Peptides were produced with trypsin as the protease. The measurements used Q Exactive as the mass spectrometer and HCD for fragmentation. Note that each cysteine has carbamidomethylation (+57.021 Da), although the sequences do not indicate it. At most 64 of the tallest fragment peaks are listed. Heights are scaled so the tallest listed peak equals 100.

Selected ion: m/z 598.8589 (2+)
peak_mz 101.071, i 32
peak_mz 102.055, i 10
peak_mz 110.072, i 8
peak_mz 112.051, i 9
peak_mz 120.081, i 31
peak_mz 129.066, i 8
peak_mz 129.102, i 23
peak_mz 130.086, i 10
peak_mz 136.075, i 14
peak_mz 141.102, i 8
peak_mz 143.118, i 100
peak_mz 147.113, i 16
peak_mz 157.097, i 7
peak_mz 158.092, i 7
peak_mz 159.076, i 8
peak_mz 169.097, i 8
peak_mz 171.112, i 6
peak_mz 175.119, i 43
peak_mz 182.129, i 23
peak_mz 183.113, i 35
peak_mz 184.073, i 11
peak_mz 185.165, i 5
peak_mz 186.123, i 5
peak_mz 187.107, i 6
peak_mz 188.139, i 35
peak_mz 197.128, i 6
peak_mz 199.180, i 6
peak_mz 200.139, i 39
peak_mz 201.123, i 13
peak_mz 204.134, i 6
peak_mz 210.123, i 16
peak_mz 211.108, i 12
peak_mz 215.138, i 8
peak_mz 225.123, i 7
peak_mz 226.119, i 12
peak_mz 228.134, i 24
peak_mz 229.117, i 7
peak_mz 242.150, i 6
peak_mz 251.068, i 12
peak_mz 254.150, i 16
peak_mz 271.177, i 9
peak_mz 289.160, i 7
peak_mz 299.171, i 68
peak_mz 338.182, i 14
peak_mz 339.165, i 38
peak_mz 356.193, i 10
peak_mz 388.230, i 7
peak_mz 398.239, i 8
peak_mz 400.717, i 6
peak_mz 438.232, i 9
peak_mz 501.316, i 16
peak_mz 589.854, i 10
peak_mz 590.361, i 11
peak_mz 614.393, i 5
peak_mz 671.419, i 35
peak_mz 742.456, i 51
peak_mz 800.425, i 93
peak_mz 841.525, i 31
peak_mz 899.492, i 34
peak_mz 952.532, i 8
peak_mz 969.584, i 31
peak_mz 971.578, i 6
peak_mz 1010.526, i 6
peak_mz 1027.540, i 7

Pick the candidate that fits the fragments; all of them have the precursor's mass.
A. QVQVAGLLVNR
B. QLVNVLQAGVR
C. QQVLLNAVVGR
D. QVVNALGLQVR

A; QVQVAGLLVNR.

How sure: firm
Fragment annotation:
299.17: internal QVA
742.46: y7
175.12: y1
200.14: a2
339.17: b3-17
671.42: y6
101.07: a1
969.58: y9
841.53: y8
228.13: b2
210.12: b2-18
501.32: y4
338.18: b3-18
211.11: b2-17
590.36: precursor-18^2+i
356.19: b3
589.85: precursor-18^2
438.23: b4-17
398.24: internal VQVA
158.09: y1-17
289.16: y2
388.23: y3
242.15: internal AGL
614.39: y5